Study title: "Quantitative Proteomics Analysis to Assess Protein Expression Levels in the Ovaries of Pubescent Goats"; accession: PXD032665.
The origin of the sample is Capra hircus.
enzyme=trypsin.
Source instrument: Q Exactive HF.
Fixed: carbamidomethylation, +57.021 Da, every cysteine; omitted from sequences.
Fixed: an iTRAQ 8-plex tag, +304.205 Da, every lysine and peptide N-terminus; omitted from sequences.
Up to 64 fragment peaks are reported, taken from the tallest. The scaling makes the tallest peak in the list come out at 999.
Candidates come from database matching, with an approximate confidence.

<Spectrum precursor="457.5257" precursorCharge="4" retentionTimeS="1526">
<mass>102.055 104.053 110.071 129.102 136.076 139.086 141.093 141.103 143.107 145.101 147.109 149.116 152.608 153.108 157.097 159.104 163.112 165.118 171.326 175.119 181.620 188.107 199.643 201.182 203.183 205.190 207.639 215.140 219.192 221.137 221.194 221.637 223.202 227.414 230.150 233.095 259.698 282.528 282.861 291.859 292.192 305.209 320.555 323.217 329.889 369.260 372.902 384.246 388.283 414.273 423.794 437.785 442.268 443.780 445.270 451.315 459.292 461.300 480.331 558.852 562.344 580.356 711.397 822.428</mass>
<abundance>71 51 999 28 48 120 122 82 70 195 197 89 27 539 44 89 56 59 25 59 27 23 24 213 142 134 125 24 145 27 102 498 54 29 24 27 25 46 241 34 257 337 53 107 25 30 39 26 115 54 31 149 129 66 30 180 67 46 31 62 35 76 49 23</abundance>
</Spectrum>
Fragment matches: [(451.315, "y1"), (580.356, "y2"), (711.397, "y3"), (442.268, "b1"), (221.637, "b1 2+"), (437.785, "b2 2+"), (292.192, "b2 3+"), (329.889, "b3 3+"), (558.852, "b4 2+"), (372.902, "b4 3+"), (562.344, "y2-H2O"), (822.428, "y4-H2O"), (414.273, "a1"), (102.055, "E immonium"), (104.053, "M immonium"), (110.071, "H immonium"), (305.209, "whole tag")]
Putative peptide: HKLEMEK - near certain, 98%
Mods: only the fixed ones; Monoisotopic mass: 1826.0852 Da; Error: -6.3 ppm; Share of listed intensity explained: 44%; Bonds covered: 6 of 6; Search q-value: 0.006; Observed mass: 1826.074 Da; Residues whose order the peaks leave open: none